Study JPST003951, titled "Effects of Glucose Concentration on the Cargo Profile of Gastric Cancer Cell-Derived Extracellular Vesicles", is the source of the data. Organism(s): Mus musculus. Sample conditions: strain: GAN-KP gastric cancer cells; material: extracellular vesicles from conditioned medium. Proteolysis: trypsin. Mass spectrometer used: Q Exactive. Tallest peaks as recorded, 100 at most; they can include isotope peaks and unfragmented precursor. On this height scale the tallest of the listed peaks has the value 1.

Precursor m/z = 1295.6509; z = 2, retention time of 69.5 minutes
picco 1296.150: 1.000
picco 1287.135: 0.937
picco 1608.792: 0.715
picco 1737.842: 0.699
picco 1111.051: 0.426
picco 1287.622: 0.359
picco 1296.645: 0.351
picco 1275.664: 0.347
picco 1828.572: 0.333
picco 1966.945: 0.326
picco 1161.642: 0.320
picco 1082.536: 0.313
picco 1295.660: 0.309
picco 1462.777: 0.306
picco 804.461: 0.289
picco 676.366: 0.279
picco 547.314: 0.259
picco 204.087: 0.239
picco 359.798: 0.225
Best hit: EQLGPVTQEFWDNLEKETASLR
Certainty: 0.90
Modifications: none
Chemical formula: C114H176N30O39
Explained intensity: 48%
From protein: Apolipoprotein A-I (APOA1, P15497)
Location: 85-106
Species: Bos taurus
Annotated peaks:
547.31	y5
676.37	y6
804.46	y7
1275.66	y11
1287.14	p-NH3(2+)
1608.79	y13
1737.84	y14
1966.95	y16